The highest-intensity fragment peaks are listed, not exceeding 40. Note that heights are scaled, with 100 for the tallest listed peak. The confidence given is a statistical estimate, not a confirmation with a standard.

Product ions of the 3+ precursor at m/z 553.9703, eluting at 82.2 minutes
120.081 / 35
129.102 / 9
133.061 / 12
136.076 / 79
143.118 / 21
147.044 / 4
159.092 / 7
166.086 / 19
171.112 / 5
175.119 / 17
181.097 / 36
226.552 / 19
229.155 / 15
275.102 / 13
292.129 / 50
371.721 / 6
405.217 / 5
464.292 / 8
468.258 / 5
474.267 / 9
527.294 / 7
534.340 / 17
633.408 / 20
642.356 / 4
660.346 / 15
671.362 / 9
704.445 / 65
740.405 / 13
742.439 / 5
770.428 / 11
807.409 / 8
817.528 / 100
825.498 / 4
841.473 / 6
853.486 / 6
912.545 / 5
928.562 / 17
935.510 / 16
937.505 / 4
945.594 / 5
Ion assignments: 120.081 [imm F]; 175.119 [y_1]; 660.346 [y_5]; 740.405 [b_7]; 474.267 [y_4]; 807.409 [y_6]; 159.092 [imm W]; 527.294 [b_5]; 853.486 [b_8]; 468.258 [y_12 3+]; 825.498 [a_8]
Assignment: TRPTAVNLFWALDR (probable, 90%)
Elemental formula: C76H118N22O20
Theoretical neutral mass: 1658.8893 Da
Share of listed intensity explained: 18%
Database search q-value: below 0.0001
Source protein: Methylthioribose-1-phosphate isomerase (mtnA, H9U9M0)
Precursor neutral mass: 1658.889 Da
Further peaks fit a co-eluting peptide: YQIAVFLVR, charge 2, m/z 554.83; its peaks: 292.129 [b_2]; 534.340 [y_4]; 633.408 [y_5]; 704.445 [y_6]; 817.528 [y_7]

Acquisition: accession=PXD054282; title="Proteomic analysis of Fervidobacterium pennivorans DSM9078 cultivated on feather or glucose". Sample organism: Fervidobacterium pennivorans DSM 9078. The sample: strain: DSM 9078; genome: CP003260. Enzymatic digestion was performed using trypsin. Source instrument: Orbitrap Exploris 480.